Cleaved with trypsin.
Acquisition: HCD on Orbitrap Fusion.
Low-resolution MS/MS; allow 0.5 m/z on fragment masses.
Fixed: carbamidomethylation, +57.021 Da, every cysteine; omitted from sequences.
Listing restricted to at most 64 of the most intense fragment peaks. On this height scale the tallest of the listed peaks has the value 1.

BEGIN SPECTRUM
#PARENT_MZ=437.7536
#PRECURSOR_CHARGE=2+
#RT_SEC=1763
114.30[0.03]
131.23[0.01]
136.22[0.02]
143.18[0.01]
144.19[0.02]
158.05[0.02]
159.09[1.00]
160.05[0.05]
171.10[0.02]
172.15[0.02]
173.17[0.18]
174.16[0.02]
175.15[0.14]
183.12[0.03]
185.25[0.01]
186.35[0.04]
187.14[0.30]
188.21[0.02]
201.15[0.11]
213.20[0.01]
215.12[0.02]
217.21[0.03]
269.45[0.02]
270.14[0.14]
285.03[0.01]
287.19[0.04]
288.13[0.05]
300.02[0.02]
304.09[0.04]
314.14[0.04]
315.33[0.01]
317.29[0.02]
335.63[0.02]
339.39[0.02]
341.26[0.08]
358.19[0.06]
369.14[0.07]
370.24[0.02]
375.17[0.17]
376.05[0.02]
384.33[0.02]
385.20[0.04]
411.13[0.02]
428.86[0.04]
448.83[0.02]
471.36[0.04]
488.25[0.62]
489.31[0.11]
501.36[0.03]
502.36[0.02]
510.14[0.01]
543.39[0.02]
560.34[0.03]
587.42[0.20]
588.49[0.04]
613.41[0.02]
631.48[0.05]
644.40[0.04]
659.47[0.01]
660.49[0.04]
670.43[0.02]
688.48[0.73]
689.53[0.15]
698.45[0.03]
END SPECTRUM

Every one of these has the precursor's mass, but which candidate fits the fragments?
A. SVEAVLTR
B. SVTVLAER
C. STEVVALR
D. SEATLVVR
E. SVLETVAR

B

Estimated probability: 0.99
Interpreted peaks:
- a2+, 159.09
- y1+, 175.15
- b2+, 187.14
- b3-H2O+, 270.14
- y2-NH3+, 287.19
- b3+, 288.13
- y2+, 304.09
- y3-NH3+, 358.19
- b4-H2O+, 369.14
- b4-H2O+ isotope, 370.24
- y3+, 375.17
- y3+ isotope, 376.05
- y4-NH3+, 471.36
- y4+, 488.25
- y4+ isotope, 489.31
- a6+, 543.39
- y5+, 587.42
- y5+ isotope, 588.49
- y6+, 688.48
- y6+ isotope, 689.53